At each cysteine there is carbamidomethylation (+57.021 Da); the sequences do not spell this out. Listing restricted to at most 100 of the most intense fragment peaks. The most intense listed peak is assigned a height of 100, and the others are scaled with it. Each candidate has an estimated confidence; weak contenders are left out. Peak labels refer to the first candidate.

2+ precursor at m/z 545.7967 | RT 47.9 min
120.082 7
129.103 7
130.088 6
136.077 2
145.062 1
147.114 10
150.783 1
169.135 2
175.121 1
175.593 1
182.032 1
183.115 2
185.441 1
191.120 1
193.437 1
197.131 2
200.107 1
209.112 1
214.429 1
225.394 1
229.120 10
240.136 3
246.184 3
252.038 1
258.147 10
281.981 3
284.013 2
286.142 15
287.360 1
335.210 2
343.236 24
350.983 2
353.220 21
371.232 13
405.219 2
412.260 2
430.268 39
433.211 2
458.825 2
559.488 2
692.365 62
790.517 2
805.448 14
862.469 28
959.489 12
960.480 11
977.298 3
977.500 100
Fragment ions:
- immonium F, 120.082
- y1-H2O, 129.103
- y1-NH3, 130.088
- y1, 147.114
- internal PV-CO, 169.135
- internal PV, 197.131
- b2, 229.120
- y2, 246.184
- a3, 258.147
- b3, 286.142
- y3, 343.236
- y4-H2O, 412.260
- y4, 430.268
- internal N[Deamidated]GLF, 433.211
- y6, 692.365
- y7, 805.448
- y8, 862.469
- y9-H2O, 959.489
- y9-NH3, 960.480
- y9, 977.500
Candidates, best first:
  LN[Deamidated]GLFDSPVK - 0.99
Modified residues: deamidation on N2
Chemical formula: C50H79N11O16
Calculated mass: 1089.5706 Da
Precursor error: +7.5 ppm
Source protein: Semaphorin-6D (SEMA6D, Q8NFY4)
Species: Homo sapiens

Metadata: The sample material stems from Homo sapiens. Cleaved with trypsin. Fragmentation technique: HCD.